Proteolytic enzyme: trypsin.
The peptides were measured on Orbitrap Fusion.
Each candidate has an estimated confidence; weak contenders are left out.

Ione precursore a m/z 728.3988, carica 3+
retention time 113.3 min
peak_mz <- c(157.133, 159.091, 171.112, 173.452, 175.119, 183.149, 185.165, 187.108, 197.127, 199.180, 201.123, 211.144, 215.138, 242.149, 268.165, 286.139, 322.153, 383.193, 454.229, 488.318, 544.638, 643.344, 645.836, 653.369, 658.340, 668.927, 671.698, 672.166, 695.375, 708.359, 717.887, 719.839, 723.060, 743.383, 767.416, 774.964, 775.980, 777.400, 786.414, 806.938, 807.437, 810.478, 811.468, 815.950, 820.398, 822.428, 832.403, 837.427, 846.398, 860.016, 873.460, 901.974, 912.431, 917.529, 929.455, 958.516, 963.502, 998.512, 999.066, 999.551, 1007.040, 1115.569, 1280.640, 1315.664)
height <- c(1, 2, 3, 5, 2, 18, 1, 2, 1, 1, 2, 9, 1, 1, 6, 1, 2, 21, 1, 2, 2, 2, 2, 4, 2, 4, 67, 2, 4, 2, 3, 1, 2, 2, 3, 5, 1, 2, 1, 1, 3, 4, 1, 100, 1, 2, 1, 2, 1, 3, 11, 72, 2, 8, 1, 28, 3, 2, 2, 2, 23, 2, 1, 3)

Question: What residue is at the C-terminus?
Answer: It is arginine (R).

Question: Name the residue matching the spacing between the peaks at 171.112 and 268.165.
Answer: The difference is 97.053, which corresponds to proline (P), residue mass 97.053.

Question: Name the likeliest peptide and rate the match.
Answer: VAPLGDPVEVNVRGYELSLR, 0.99

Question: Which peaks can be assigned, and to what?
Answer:
171.112  b2
175.119  y1
183.149  internal PL-CO
197.127  internal PV
201.123  internal LS
211.144  internal PL
268.165  b3
286.139  internal LGD
383.193  internal PLGD
488.318  y4
653.369  y11 2+
671.698  y18 3+
695.375  y19 3+
717.887  y12 2+
767.416  y13 2+
806.938  y14-H2O 2+
807.437  y14-NH3 2+
815.950  y14 2+
873.460  y15 2+
901.974  y16 2+
958.516  y17 2+
1007.040  y18 2+